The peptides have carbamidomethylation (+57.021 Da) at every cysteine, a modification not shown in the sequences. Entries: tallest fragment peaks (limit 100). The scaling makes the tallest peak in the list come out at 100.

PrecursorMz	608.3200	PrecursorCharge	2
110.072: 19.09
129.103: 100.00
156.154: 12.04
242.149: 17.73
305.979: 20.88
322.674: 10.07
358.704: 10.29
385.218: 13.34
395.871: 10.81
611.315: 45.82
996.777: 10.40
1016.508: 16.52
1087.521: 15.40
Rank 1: KAYLEPEHTK (fairly high, 90%)
PTMs: none; Calculated mass: 1214.6295 Da; Error: -3.4 ppm; Bonds covered: 4 of 9; Taxon: Homo sapiens; Observed mass: 1214.625 Da; Residues the ladder does not order: Y3-E5, P6-E7, H8-K10
Matched peaks:
385.218 y(3) +HTK
611.315 y(5) +PE
1016.508 y(8) +YLE
1087.521 y(9) +A
129.103 y(1)-H2O
110.072 H immonium

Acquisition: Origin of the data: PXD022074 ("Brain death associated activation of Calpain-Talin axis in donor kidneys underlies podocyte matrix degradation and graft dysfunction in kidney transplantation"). Sample organism: Homo sapiens. The sample: run type: fraction series; material: kidney cortex biopsy, pooled; fraction: gel slice 19. Cleaved with trypsin. The mass spectrometer was Q Exactive HF.